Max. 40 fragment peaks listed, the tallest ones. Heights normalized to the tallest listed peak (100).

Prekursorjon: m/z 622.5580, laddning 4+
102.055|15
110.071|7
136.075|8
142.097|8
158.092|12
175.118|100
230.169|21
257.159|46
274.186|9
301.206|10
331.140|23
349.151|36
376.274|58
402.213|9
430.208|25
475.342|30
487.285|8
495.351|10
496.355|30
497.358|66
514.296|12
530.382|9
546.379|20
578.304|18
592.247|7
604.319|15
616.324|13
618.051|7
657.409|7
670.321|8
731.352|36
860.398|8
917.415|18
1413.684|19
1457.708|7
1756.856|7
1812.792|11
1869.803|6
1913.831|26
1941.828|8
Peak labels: 376.274 = y1 +K[+229.1629], 475.342 = y2 +V, 546.379 = y3 +A, 1457.708 = y11, 1756.856 = y14 +EGL, 301.206 = b1 +[+229.1629]-A, 487.285 = b2 +W, 616.324 = b3 +E, 731.352 = b4 +D, 860.398 = b5 +E, 917.415 = b6 +G, 1941.828 = b15, 1913.831 = a15, 618.051 = p-H2O^4+, 102.055 = immonium E, 230.169 = tag ion
Peptide: [+229.1629]-AWEDEGLPFTTPSNEAVK[+229.1629] with a calcium ion in place of two protons (+37.947 Da) (unlocalised)
Reliability: 90%
From protein: Tetratricopeptide repeat protein 38 (NEMVEDRAFT_v1g157950, A7RFK6) | Location: 13-30 | Protein's organism: Nematostella vectensis | Observed mass: 2486.203 Da

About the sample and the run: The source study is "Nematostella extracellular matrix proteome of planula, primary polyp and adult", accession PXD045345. The sample is from Nematostella vectensis. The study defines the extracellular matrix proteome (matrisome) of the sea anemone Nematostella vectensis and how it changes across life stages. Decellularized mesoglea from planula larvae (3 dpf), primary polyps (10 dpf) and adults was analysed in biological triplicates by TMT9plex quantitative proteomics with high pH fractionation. The sample: material: decellularized mesoglea (extracellular matrix). Enzymatic digestion was performed using trypsin. Spectrometer: Q Exactive.